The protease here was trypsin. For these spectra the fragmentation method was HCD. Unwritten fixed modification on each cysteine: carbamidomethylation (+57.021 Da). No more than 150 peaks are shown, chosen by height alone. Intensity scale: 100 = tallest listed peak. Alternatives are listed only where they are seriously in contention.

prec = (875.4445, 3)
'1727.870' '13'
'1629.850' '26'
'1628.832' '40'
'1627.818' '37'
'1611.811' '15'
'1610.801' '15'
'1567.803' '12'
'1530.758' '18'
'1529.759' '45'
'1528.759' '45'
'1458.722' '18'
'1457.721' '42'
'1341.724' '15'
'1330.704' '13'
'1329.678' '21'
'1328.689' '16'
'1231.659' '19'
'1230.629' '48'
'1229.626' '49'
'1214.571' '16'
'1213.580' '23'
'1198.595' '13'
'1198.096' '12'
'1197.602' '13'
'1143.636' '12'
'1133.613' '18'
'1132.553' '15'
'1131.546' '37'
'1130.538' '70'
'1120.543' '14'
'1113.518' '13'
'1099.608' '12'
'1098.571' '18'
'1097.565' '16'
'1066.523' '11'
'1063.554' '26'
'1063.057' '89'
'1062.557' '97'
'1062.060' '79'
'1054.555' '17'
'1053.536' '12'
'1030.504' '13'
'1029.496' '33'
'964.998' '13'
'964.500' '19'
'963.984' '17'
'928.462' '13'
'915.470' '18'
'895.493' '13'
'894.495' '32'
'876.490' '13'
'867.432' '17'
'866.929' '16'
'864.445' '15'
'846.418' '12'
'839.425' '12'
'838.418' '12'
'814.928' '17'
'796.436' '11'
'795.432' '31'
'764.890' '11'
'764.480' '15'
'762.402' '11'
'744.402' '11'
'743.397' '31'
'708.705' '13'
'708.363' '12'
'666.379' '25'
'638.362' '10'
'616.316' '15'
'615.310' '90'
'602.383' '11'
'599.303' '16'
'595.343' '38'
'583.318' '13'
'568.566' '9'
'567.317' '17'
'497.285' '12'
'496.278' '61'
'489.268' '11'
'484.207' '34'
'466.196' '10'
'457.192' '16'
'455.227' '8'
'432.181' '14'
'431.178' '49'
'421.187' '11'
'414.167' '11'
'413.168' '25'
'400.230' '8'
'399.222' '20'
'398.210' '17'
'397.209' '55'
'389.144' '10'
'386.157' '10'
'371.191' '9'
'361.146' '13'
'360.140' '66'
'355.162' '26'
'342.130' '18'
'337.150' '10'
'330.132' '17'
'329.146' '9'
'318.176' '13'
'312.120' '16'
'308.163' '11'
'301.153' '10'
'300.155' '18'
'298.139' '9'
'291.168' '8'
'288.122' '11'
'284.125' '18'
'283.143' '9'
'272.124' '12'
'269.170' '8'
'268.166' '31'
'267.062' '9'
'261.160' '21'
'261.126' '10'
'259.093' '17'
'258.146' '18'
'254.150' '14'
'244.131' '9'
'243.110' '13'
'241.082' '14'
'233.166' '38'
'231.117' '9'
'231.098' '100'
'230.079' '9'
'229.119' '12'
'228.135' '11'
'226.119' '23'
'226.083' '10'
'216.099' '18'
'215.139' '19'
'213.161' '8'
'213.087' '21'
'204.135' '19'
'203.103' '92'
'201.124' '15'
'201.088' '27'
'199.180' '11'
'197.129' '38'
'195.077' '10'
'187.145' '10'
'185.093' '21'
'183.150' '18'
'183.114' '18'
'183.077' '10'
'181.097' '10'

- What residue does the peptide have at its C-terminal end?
  Residue: lysine (K).

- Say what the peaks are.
  183.077	internal-EA-18
183.114	internal-VT-18
197.129	internal-PV
201.088	internal-EA
201.124	internal-VT
203.103	a2
204.135	y2
213.087	b2-18
216.099	internal-TN
229.119	internal-EV
231.098	b2
241.082	internal-EE-18
244.131	internal-DK
259.093	internal-EE
268.166	internal-APV
269.170	internal-APV isotope
272.124	internal-EAA
298.139	internal-PAE
300.155	internal-VAE
301.153	y3-17
308.163	y6^2
312.120	internal-EEA-18
318.176	y3
330.132	internal-EEA
342.130	b3-18
360.140	b3
361.146	b3 isotope
397.209	internal-PVAE
398.210	internal-PVAE isotope
399.222	internal-VAEV
413.168	b4-18
431.178	b4
432.181	b4 isotope
484.207	b5-18
496.278	internal-PVAEV
497.285	internal-PVAEV isotope
595.343	internal-PVAEVV
615.310	y6
616.316	y6 isotope
743.397	y7
744.402	y7 isotope
764.890	y15^2
915.470	y9
928.462	y18^2
963.984	y19^2
1029.496	y10
1030.504	y10 isotope
1053.536	y21-17^2
1062.060	y21^2
1062.557	y21^2 isotope
1063.057	y21^2 2nd isotope
1063.554	y21^2 3rd isotope
1097.565	y22^2
1113.518	y11-17
1130.538	y11
1131.546	y11 isotope
1132.553	y11 2nd isotope
1197.602	y24^2
1198.096	y24^2 isotope
1198.595	y24^2 2nd isotope
1229.626	y12
1230.629	y12 isotope
1328.689	y13
1457.721	y14
1458.722	y14 isotope
1528.759	y15
1529.759	y15 isotope
1530.758	y15 2nd isotope
1610.801	y16-17
1611.811	y16-17 isotope
1627.818	y16
1628.832	y16 isotope

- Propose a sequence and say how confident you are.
  TEEAAPVAEVVAEVVTNGDKPAENGK - 99%